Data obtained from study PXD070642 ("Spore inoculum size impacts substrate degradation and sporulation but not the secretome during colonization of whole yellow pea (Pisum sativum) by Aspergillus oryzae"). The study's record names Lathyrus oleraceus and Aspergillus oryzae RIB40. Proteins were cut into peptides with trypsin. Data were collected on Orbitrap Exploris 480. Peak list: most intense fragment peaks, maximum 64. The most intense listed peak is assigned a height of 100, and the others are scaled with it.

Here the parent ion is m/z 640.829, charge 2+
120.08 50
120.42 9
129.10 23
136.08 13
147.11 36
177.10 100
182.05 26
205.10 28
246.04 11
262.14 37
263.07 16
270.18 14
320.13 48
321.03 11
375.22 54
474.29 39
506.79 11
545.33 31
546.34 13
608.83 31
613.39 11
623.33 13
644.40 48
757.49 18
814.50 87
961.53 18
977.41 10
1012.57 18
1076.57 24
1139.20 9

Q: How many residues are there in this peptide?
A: Number of residues: 12.

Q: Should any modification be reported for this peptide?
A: Modified: yes (oxidation on M4).

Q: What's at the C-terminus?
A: It is lysine (K).

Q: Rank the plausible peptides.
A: GFDM[Oxidation]GLVAVLDK [confident]

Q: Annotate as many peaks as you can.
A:
177.10,a2
814.50,y8
375.22,y3
120.08,immonium F
644.40,y6
320.13,b3
474.29,y4
262.14,y2
147.11,y1
545.33,y5
608.83,prec-CH4SO++
205.10,b2
1076.57,y10
129.10,y1-H2O
757.49,y7
1012.57,y10-CH4SO
961.53,y9
263.07,int(DM[Oxidation])
270.18,int(GLV)

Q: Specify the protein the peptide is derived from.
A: DNA, SC001 (AO090001000219, Q2UNV3, Aspergillus oryzae), residues 55 to 66.